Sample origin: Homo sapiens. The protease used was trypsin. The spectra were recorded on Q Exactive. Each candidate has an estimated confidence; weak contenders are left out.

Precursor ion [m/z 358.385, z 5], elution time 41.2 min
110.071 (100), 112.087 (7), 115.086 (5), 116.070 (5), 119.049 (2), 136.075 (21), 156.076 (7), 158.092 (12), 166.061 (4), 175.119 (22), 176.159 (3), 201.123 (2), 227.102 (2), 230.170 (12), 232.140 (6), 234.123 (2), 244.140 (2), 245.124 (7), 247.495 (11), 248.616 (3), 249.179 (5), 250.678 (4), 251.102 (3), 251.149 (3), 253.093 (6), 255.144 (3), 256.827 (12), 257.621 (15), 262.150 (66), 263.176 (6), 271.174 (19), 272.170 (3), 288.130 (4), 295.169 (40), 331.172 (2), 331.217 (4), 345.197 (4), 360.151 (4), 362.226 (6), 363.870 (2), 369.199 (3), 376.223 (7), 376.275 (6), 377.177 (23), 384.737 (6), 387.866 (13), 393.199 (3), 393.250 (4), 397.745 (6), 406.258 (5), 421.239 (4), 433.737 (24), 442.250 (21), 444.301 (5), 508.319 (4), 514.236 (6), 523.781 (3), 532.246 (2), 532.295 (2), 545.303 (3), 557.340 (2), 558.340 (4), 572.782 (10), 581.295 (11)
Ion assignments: 175.119 -> y_1 +R, 262.150 -> y_2 +S, 377.177 -> y_3 +N(+0.98), 514.236 -> y_4 +H, 257.621 -> y_4++, 384.737 -> b_4++, 256.827 -> b_4+++, 442.250 -> b_5++ +D, 295.169 -> b_5+++, 523.781 -> b_6++ +Y, 581.295 -> b_7++ +D, 387.866 -> b_7+++, 158.092 -> y_1-NH3, 244.140 -> y_2-H2O, 245.124 -> y_2-NH3, 360.151 -> y_3-NH3, 248.616 -> y_4-H2O++, 263.176 -> b_2-NH3++, 376.223 -> b_4-NH3++, 433.737 -> b_5-NH3++, 572.782 -> b_7-NH3++, 227.102 -> int PE, 251.149 -> int IH, 253.093 -> int HN(+0.98), 110.071 -> H immonium, 112.087 -> R-NH3 immonium, 136.075 -> Y immonium, 230.170 -> tag ion
Possible identities:
1. (+229.16)-RRPEDYDIHN(+0.98)SR, 0.99
Chemical formula: C72[13C]4H119N24[15N]O25
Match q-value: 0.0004
Protein match: YTH domain-containing protein 1 (YTHDC1, Q96MU7)
Protein positions: 535-546
Neutral mass: 1786.889 Da
Residues the ladder does not order: R1-E4